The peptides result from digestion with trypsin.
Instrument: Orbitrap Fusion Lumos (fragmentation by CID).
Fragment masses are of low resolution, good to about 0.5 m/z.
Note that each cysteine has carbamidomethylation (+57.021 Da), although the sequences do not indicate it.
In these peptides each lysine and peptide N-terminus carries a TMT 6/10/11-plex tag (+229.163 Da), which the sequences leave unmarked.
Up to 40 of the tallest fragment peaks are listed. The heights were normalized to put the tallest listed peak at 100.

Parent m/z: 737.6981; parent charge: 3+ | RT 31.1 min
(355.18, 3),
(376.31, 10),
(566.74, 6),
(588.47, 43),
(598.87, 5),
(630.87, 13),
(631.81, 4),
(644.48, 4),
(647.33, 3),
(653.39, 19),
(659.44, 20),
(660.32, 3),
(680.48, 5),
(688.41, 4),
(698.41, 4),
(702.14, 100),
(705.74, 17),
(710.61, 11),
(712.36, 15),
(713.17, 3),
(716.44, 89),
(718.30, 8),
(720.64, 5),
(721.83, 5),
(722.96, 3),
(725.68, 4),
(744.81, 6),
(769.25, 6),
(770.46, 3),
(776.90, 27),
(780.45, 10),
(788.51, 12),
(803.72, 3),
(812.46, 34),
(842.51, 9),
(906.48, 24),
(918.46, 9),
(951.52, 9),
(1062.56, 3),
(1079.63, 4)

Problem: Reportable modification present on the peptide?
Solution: Yes. To be listed: oxidation on M1.

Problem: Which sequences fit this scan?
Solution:
#1 M(+15.99)YTQHPEQYEAPDK (confidence 99%)

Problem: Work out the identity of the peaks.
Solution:
376.31,y1 +K
588.47,y3 +PD
659.44,y4 +A
788.51,y5 +E
951.52,y6 +Y
1079.63,y7 +Q
653.39,y9²⁺ +PE
906.48,b5
566.74,b7²⁺ +PE
630.87,b8²⁺ +Q
712.36,b9²⁺ +Y
812.46,b11²⁺ +EA
1062.56,y7-NH3
644.48,y9-H2O²⁺
776.90,b10²⁺ or y11-H2O²⁺
660.32,y4+i

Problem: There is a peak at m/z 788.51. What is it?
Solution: What appears at m/z 788.51 is y5, namely the last 5 residues (EAPDK), charge 1+.

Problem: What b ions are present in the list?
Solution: b5, b7, b8, b9 and b11.